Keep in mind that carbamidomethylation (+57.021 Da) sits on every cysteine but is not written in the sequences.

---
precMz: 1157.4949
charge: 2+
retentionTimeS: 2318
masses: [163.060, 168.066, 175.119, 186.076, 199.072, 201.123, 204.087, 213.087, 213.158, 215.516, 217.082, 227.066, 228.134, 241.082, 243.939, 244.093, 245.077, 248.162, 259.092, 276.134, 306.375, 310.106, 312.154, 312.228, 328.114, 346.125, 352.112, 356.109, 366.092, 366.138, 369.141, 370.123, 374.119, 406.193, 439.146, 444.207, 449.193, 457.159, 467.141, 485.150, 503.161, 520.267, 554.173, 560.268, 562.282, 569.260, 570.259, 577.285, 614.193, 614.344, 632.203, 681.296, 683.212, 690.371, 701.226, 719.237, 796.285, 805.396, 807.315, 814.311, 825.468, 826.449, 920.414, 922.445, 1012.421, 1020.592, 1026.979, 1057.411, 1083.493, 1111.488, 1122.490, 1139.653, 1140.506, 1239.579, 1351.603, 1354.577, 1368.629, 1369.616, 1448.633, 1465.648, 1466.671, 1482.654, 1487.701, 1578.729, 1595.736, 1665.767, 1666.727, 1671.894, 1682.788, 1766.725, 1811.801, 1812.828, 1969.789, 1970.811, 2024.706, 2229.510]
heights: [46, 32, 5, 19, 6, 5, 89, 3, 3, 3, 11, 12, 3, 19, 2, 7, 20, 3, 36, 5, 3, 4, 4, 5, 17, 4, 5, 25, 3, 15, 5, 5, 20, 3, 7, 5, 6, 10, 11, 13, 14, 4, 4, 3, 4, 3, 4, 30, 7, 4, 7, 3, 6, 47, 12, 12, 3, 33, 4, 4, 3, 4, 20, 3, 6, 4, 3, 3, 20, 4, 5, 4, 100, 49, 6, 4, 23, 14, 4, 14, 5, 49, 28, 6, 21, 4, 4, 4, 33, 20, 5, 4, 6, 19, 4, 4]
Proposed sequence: EDEEESLNEVGYDDIGGCRK (confidence 0.99)
Modifications: only the fixed ones | Calculated monoisotopic mass: 2312.9703 Da | Mass error: +2.1 ppm | Share of listed intensity explained: 58% | Backbone bonds with an ion: 15 of 19 | Source protein: Transitional endoplasmic reticulum ATPase (VCP, P55072) | Position in protein: 192-211 | Species: Homo sapiens | Precursor neutral mass: 2312.975 Da
Labelled peaks: 520.267 (y4), 577.285 (y5 +G), 690.371 (y6 +I), 805.396 (y7 +D), 920.414 (y8 +D), 1083.493 (y9 +Y), 1140.506 (y10 +G), 1239.579 (y11 +V), 1368.629 (y12 +E), 1482.654 (y13 +N), 1595.736 (y14 +L), 1682.788 (y15 +S), 1811.801 (y16 +E), 245.077 (b2 +ED), 374.119 (b3 +E), 503.161 (b4 +E), 632.203 (b5 +E), 719.237 (b6 +S), 560.268 (y5-NH3), 1122.490 (y10-H2O), 1351.603 (y12-NH3), 1465.648 (y13-NH3), 1578.729 (y14-NH3), 1665.767 (y15-NH3), 227.066 (b2-H2O), 356.109 (b3-H2O), 485.150 (b4-H2O), 614.193 (b5-H2O), 701.226 (b6-H2O), 814.311 (b7-H2O), 1057.411 (b9-H2O), 217.082 (a2), 346.125 (a3), 201.123 (internal SL), 228.134 (internal LN), 241.082 (internal EE-H2O), 244.093 (internal NE), 259.092 (internal EE), 444.207 (internal ESLN)

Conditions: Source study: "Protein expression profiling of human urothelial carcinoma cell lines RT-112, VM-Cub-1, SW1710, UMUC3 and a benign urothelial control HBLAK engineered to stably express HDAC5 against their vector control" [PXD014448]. The sample is from Homo sapiens. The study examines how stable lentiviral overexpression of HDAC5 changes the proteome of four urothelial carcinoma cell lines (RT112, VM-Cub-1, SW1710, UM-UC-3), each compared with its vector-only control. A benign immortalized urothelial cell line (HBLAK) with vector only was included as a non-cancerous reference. Experimental condition: strain: UM-UC-3; material: cultured cells; genotype: HDAC5 overexpression (lentiviral); health: urothelial carcinoma; medium: DMEM GlutaMAX with 10% fetal calf serum. enzyme=trypsin. MS/MS on Q Exactive, fragmentation by HCD.